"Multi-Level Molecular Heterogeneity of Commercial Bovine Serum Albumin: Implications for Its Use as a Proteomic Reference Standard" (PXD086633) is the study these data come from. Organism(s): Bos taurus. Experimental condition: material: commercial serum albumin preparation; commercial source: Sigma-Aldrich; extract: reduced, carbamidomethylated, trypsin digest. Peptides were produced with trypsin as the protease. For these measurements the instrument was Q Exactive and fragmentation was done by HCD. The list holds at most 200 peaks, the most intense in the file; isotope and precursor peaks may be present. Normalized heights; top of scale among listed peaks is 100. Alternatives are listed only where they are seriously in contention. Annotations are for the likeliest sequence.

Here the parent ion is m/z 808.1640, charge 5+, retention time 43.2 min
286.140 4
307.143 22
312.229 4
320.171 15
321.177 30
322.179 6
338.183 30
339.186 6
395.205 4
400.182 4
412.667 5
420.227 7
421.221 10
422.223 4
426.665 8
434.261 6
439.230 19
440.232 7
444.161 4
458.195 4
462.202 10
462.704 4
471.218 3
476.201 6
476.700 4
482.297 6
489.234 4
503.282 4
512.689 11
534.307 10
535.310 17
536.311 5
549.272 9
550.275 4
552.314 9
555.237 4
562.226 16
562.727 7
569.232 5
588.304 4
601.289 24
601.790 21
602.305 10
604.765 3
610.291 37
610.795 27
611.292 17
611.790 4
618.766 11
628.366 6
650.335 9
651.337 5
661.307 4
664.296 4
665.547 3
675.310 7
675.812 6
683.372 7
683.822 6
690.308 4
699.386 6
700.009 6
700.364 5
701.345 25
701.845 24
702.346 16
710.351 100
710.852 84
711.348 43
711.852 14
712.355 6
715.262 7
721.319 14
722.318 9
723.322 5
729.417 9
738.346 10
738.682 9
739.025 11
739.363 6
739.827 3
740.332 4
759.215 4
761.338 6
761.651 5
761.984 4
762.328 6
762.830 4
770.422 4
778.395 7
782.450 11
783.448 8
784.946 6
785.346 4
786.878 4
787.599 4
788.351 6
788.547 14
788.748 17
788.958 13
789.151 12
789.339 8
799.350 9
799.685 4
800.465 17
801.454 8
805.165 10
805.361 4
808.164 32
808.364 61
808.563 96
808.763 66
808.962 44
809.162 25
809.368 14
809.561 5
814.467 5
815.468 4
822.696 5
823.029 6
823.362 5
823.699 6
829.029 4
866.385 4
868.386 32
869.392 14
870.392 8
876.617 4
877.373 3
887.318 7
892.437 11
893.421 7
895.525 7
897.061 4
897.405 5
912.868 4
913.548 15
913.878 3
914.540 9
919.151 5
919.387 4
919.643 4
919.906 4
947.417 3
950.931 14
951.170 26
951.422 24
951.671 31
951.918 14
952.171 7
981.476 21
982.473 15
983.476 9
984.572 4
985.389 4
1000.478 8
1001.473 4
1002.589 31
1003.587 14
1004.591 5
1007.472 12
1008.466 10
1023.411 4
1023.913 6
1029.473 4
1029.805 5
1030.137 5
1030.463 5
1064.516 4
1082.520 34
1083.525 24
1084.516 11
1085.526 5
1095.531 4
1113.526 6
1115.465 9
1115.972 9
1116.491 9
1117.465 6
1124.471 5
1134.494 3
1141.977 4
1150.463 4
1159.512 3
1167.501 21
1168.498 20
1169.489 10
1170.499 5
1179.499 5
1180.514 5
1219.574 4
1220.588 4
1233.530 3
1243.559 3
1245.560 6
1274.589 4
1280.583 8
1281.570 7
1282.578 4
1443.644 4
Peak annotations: 321.177 y3; 434.261 y4; 535.310 y5; 650.335 y6; 778.395 y7; 892.437 y8; 1007.472 y9; 1167.501 y10; 1280.583 y11; 1443.644 y12; 700.009 y18+++; 738.346 y19+++; 1029.473 y27+++; 788.351 y33^5; 476.201 b7++; 562.226 b9++; 618.766 b10++; 675.310 b11++; 739.827 b12++; 912.868 b15++; 1233.530 b21++; 822.696 b21+++; 1150.463 y10-NH3; 808.164 parent^5; 322.179 y3 M+1; 476.700 b7++ M+1; 536.311 y5 M+1; 562.727 b9++ M+1; 651.337 y6 M+1; 675.812 b11++ M+1; 738.682 y19+++ M+1; 740.332 b12++ M+1; 788.547 y33^5 M+1; 788.748 y33^5 M+2; 808.364 parent^5 M+1; 808.563 parent^5 M+2; 808.763 parent^5 M+3; 823.029 b21+++ M+1; 823.362 b21+++ M+2; 823.699 b21+++ M+3; 1029.805 y27+++ M+1; 1030.137 y27+++ M+2; 1030.463 y27+++ M+3; 1168.498 y10 M+1
Rank 1: VHKEC[+57.0215]C[+57.0215]HGDLLEC[+57.0215]ADDRADLAKYIC[+57.0215]DNQDTISSK [almost certain, 99%]
Monoisotopic mass: 4035.7819 Da
Intensity explained: 26%
Cleavages seen: 19 of 33
Source protein: Albumin (ALB, P02769)
Residues the ladder does not order: H2-H7, G8-D9, C13-D15, R17-A21, S32-K34